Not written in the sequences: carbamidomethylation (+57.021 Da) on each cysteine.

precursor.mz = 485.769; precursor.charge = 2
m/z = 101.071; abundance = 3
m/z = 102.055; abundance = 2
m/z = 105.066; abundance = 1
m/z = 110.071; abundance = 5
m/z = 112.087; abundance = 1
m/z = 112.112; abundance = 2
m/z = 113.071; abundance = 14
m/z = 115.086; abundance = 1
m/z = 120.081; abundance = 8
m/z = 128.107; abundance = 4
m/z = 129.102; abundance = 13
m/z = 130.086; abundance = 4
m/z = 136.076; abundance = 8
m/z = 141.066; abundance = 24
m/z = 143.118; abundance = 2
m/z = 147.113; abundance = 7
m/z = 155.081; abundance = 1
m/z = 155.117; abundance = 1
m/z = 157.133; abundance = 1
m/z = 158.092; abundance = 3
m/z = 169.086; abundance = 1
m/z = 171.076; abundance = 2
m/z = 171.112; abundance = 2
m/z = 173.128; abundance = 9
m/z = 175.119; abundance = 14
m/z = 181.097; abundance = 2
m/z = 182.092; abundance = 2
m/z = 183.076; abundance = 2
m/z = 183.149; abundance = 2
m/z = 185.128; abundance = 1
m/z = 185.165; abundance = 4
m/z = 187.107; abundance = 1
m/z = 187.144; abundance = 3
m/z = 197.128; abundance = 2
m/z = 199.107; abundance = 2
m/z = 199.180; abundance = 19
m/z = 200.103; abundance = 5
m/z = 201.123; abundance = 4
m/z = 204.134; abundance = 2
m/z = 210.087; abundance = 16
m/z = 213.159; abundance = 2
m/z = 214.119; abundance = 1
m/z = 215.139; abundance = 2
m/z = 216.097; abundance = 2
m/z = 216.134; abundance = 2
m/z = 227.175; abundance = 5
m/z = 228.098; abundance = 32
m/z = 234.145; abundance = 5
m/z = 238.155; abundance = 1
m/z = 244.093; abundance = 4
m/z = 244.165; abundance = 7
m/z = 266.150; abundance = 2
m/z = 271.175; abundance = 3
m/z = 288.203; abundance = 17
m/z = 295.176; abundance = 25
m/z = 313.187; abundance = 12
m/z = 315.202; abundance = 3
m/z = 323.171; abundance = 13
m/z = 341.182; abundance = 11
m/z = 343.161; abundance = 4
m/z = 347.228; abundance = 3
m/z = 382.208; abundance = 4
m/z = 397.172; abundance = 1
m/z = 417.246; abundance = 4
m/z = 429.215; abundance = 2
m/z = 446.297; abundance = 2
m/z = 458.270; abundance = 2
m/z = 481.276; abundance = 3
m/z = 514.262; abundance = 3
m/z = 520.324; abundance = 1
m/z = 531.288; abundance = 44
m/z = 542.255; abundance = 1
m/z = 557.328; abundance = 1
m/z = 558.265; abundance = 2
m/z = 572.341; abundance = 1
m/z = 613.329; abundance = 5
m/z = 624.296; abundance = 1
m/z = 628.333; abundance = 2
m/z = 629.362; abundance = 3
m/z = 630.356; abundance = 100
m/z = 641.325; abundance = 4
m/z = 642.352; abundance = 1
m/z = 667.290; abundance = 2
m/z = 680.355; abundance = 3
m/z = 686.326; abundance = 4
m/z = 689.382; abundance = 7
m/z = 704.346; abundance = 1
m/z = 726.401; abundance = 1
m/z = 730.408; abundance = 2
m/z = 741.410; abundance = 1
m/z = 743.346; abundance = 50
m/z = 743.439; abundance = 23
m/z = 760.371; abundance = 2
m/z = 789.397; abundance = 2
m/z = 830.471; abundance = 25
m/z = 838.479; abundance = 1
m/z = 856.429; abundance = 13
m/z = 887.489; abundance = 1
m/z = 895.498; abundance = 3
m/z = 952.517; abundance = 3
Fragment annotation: y5 at 630.356, y4 at 531.288, b3 at 228.098, y7 at 830.471, b2 at 141.066, y6 at 743.439, y2 at 288.203, b3-18 at 210.087, a2 at 113.071, y1 at 175.119, b4-18 at 323.171, a4 at 313.187, b4 at 341.182, internal SI-28 at 173.128, a3 at 200.103, y5-17 at 613.329, internal VNE at 343.161, internal IV-28 at 185.165, internal NE at 244.093, y3 at 417.246, internal SI at 201.123, y1-17 at 158.092, y4-17 at 514.262, y2-17 at 271.175, immonium E at 102.055, internal NE-28 at 216.097, internal IV at 213.159, y4^2 at 266.150, internal VN at 214.119, immonium R-17 at 112.087, y8 at 887.489
Ranked matches:
#1 (+26)-GGSIVNEIR: 85%
Theoretical neutral mass: 969.5243 Da | Explained intensity: 59% | Backbone bonds with an ion: 8 of 8 | Measured neutral mass: 969.523 Da

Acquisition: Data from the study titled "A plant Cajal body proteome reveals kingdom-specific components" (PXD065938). The sample originates from Nicotiana benthamiana. Sample details: material: leaf nuclear fractions and isolated Cajal bodies; extract: fluorescence-activated sorted nuclei and particles, crosslink reversed; method: label-free, Orbitrap Exploris 480, top20 HCD; pooled peak list. Proteolysis was carried out with trypsin. Fragments with a clear isotope pattern were recalculated as singly charged ions.